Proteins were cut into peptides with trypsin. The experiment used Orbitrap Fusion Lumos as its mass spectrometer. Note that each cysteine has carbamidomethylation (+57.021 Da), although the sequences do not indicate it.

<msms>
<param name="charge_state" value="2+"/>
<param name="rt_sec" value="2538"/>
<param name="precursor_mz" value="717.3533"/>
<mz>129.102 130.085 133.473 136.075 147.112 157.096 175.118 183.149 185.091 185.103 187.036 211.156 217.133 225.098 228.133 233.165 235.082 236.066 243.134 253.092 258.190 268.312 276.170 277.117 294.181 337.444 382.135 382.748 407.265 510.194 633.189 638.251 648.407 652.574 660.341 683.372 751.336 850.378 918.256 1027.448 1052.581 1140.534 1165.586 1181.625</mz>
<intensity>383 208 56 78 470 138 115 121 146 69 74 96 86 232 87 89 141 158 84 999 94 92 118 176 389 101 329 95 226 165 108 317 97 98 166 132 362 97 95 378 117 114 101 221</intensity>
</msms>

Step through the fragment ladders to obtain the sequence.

The precursor sits at m/z 717.3533 with charge 2+, so the neutral mass is 1432.692 Da.

y ions: C-terminus first, starting mass water plus a proton (19.018):
y1 147.112: +128.094 = K
y2 294.181: +147.069 = F
y3 407.265: +113.084 = L/I
y5 683.372: +276.107 = a gap that may be E + F (this step gives no order)
y 1052.581: +369.209 = a gap, not read here
y 1181.625: +129.044 = E
Gap from the last y ion to MH+: 252.07 = a gap that may be D + H (this step gives no order)

b series from the N-terminal end, starting value H+ (1.007):
b2 253.092: +252.085 = a gap that may be D + H (this step gives no order)
b3 382.135: +129.043 = E
b4 510.194: +128.059 = Q
b5 638.251: +128.057 = Q
b6 751.336: +113.085 = L/I
b8 1027.448: +276.112 = a gap that may be E + F (this step gives no order)
b9 1140.534: +113.086 = L/I
Delta mass, final b ion to full peptide (MH+ minus water): 275.15 = a gap that may be F + K (this step gives no order)

These singly charged ions give only part of the sequence: <gap 252.085>EQQL<gap 276.112>LFK. Leu and Ile weigh the same, so both are written L.

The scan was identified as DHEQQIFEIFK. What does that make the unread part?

DH weighs 252.086, for the gap of 252.085.
FE weighs 276.111, for the gap of 276.112.
Its calculated mass is 1432.699 Da, and the precursor gives 1432.692.

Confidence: 99%
Assignments: 129.102 = y1-H2O; 130.085 = y1-NH3; 147.112 = y1; 225.098 = a2; 235.082 = b2-H2O; 243.134 = internal-EI; 253.092 = b2; 276.170 = y2-H2O; 277.117 = internal-FE; 294.181 = y2; 382.135 = b3; 407.265 = y3; 510.194 = b4; 638.251 = b5; 683.372 = y5; 751.336 = b6; 1027.448 = b8; 1052.581 = y8; 1140.534 = b9; 1181.625 = y9